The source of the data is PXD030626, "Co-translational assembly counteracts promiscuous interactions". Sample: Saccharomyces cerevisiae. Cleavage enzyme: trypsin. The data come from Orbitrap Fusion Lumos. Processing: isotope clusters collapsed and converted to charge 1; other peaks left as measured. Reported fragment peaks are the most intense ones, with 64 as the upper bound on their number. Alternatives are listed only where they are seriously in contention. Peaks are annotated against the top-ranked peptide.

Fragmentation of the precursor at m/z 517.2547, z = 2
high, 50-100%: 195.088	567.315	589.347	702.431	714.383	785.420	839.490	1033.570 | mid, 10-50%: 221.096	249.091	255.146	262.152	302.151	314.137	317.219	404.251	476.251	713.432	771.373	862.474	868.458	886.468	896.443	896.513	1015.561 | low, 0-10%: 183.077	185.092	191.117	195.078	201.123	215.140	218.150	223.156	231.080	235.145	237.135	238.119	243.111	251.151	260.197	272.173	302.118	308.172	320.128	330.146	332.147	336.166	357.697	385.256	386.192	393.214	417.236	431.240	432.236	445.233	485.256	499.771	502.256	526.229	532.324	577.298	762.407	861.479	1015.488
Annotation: [(260.197, "y2+ +IK"), (317.219, "y3+ +G"), (404.251, "y4+ +S"), (567.315, "y5+ +Y"), (714.383, "y6+ +F"), (357.697, "y6++"), (785.420, "y7+ +A"), (393.214, "y7++"), (886.468, "y8+ +T"), (249.091, "b2+ +M(ox)T"), (320.128, "b3+ +A"), (868.458, "y8-H2O+"), (185.092, "b2-CH4SO+"), (231.080, "b2-H2O+"), (302.118, "b3-H2O+"), (221.096, "a2+"), (485.256, "p-CH4SO++")]
Candidates:
1. M(ox)TAFYSGIK | 99%
Modifications: oxidation on M1 | Calculated monoisotopic mass: 1032.4950 Da | Mass error: -0.2 ppm | Backbone bonds with an ion: 7 of 8 | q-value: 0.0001 | Protein: Eukaryotic translation initiation factor 3 subunit C (NIP1, P32497) | Protein positions: 633-641 | Order taken from the database: I8-K9